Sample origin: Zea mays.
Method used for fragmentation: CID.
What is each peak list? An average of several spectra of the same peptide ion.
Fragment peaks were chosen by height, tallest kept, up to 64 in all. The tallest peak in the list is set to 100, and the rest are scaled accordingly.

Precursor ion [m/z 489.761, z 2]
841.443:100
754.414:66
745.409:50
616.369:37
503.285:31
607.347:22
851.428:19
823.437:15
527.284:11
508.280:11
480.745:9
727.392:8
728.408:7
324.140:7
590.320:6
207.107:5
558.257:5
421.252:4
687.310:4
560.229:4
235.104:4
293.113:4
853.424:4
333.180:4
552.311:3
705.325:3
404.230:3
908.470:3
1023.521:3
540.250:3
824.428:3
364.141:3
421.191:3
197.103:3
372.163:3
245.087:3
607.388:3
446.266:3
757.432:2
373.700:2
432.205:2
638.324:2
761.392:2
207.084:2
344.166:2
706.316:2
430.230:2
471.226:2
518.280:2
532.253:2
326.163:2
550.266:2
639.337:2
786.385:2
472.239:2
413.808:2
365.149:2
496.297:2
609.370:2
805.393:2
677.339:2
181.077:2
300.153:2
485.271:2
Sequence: HSFVSFVR
Est. probability: 99%
Next best: -
Bond coverage: 6 of 7; Taxon: Zea mays; Order not shown by the fragments: V7-R8
Labelled peaks:
- 421.252: y3
- 508.280: y4
- 607.347: y5
- 754.414: y6
- 841.443: y7
- 372.163: b3
- 471.226: b4
- 558.257: b5
- 705.325: b6
- 590.320: y5-NH3
- 823.437: y7-H2O
- 207.084: b2-H2O
- 540.250: b5-H2O
- 687.310: b6-H2O
- 786.385: b7-H2O
- 197.103: a2
- 344.166: a3
- 677.339: a6
- 480.745: precursor-H2O++
- 207.107: internal SF-CO
- 235.104: internal SF
- 706.316: b6 13C
- 824.428: y7-H2O 13C